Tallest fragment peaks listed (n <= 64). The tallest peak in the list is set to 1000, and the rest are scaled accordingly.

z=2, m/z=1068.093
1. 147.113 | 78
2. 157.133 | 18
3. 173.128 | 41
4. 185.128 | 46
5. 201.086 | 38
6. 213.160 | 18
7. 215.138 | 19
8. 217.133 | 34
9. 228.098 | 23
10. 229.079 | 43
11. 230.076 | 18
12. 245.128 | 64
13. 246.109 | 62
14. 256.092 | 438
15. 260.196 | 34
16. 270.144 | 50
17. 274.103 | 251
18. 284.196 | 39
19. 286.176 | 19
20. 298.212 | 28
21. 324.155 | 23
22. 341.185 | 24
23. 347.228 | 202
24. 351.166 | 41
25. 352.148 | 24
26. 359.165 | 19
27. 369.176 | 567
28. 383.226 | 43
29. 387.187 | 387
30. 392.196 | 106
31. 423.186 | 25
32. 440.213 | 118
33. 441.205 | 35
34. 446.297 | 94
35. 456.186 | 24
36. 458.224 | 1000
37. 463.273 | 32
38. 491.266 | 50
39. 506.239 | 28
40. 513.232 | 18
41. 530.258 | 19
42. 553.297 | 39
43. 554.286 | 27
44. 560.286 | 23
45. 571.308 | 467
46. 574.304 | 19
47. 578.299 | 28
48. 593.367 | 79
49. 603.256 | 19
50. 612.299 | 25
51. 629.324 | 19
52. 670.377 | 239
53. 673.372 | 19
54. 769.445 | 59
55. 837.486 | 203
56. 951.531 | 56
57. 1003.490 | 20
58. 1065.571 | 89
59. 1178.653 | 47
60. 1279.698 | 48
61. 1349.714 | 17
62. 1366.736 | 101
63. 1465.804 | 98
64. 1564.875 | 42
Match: (cam)-DTIALVVSTLNNPFFVSLK
ID confidence: more likely than not, 75%
Precursor neutral mass: 2134.171 Da
Ion assignments: 147.113 y1, 260.196 y2, 347.228 y3, 446.297 y4, 593.367 y5, 837.486 y7, 951.531 y8, 1065.571 y9, 1178.653 y10, 1279.698 y11, 1366.736 y12, 1465.804 y13, 1564.875 y14, 274.103 b2, 387.187 b3, 458.224 b4, 571.308 b5, 670.377 b6, 769.445 b7, 1349.714 y12-17, 256.092 b2-18, 369.176 b3-18, 440.213 b4-18, 553.297 b5-18, 246.109 a2, 157.133 internal IA-28, 185.128 internal IA, 213.160 internal LV, 215.138 internal TI, 217.133 internal PF-28, 245.128 internal PF, 284.196 internal ALV, 286.176 internal TIA, 298.212 internal IAL, 392.196 internal PFF, 491.266 internal PFFV, 506.239 internal NPFF, 578.299 internal PFFVS

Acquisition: Sample origin: Escherichia coli. The digest was prepared with trypsin. The mass spectrometer used was Q Exactive, with HCD as the fragmentation method.